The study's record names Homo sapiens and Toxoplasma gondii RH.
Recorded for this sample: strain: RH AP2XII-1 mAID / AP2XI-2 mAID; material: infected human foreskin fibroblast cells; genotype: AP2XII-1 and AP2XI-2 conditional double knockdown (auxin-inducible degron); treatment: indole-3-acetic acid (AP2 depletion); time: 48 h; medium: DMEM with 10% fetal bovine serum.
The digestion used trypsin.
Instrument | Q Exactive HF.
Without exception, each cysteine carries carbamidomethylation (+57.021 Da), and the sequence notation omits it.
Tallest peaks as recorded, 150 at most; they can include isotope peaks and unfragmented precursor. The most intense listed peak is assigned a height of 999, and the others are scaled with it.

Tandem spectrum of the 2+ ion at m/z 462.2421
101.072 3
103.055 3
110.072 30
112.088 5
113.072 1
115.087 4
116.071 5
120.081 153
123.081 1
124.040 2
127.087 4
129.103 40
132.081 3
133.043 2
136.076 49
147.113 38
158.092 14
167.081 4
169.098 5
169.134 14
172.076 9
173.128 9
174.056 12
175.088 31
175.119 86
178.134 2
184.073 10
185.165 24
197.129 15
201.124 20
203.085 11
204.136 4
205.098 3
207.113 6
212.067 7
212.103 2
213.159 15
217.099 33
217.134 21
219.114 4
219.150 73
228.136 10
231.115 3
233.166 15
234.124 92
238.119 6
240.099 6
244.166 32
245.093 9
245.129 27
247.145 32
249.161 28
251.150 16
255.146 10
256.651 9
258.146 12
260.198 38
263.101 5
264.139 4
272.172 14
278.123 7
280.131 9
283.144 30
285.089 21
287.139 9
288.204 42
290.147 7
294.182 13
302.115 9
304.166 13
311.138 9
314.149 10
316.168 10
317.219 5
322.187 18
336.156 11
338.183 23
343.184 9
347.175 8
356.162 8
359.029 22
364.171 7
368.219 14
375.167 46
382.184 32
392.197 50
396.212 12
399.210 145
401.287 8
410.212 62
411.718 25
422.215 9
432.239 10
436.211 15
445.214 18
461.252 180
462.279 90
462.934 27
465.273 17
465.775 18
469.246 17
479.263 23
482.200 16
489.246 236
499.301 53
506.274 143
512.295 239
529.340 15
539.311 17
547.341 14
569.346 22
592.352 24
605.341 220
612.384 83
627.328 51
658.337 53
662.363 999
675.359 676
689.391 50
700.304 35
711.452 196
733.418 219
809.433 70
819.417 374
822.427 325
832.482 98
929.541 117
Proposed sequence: NFGVW(diox)LR (good)
Modifications: dioxidation on W5
Error: +3.8 ppm
Intensity explained: 32%
Precursor neutral mass: 922.470 Da
Order not fixed by the main ion series: none
Peak identities: y5 (662.363), y3-NH3 (489.246), y4 (605.341), imm. F (120.081), y3 (506.274), a2 (234.124), y1 (175.119), y6 (809.433), internal GVW(diox) (375.167), y2 (288.204), y1-NH3 (158.092), internal FGV (304.166), b2-NH3 (245.093), b3-NH3 (302.115), imm. R-NH3 (112.088)